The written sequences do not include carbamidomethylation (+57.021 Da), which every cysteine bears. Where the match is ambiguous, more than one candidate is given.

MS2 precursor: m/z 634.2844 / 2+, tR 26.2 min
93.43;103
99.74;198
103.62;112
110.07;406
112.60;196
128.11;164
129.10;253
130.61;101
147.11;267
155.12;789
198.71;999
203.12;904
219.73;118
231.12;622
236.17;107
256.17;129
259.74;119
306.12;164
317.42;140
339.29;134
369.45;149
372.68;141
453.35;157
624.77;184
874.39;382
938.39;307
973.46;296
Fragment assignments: 147.11 y1 | 938.39 y9 | 231.12 b2 | 129.10 y1-H2O | 973.46 y10-CH4SO | 874.39 b9-H2O | 203.12 a2
Proposed peptide: VMVGGM(ox)SDVNDK
Reliability: 90%
Lower-ranked matches: none
Modified residues: oxidation on M6
Chemical formula: C50H86N14O20S2
Theoretical neutral mass: 1266.5584 Da
Mass error: -3.3 ppm
Explained intensity: 40%
Cleavages seen: 3 of 11
Source protein: Aldehyde dehydrogenase (A0A3Q0KTF3)
Position in protein: 307-318
Protein's organism: Schistosoma mansoni
Observed mass: 1266.554 Da

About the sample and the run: The sample under study is from Schistosoma mansoni. Sample conditions: material: esophageal fragment of adult worm; time: adult, 45 days after mouse infection. For digestion, trypsin was used. Mass spectrometer: Q Exactive HF.